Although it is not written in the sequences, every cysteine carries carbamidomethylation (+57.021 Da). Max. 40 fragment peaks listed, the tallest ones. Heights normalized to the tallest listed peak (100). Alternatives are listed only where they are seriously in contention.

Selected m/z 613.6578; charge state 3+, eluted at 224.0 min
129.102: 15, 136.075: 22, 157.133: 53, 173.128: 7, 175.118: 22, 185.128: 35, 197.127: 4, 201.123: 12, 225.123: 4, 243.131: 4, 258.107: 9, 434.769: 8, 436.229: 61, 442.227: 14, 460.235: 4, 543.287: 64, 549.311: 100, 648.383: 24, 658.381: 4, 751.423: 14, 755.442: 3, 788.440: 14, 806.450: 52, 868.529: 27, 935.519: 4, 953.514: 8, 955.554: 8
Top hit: ALQEIETTFGTVLFNR
Assignment confidence: 99%
Modifications: none | Elemental formula: C83H131N21O26 | Calculated mass: 1837.9574 Da | Precursor error: -3.2 ppm | Bond coverage: 8 of 15 | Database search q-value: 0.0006 | Protein match: Transcriptional regulator, LysR family (PP_2649, Q88JK0) | Observed mass: 1837.952 Da | Residues the ladder does not order: A1-L2, Q3-E4, I5-T8, G10-T11, F14-N15
Labelled peaks: 157.133 -> a(2), 173.128 -> int TV-CO, 175.118 -> y(1), 185.128 -> b(2), 201.123 -> int TV, 225.123 -> int EI-H2O, 243.131 -> int EI, 258.107 -> int QE, 436.229 -> y(3), 442.227 -> b(4), 549.311 -> y(4), 648.383 -> y(5), 788.440 -> y(7)-H2O, 806.450 -> y(7), 953.514 -> y(8)

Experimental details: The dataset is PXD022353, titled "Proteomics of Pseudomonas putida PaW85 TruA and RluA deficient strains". Sample source (organism): Pseudomonas putida KT2440. Sample conditions: strain: PaW85 (KT2440 isogenic); material: whole cells; genotype: wild type; medium: M9 glucose + casamino acids; time: mid-log phase. The enzyme used for digestion was trypsin. Acquired on LTQ Orbitrap XL.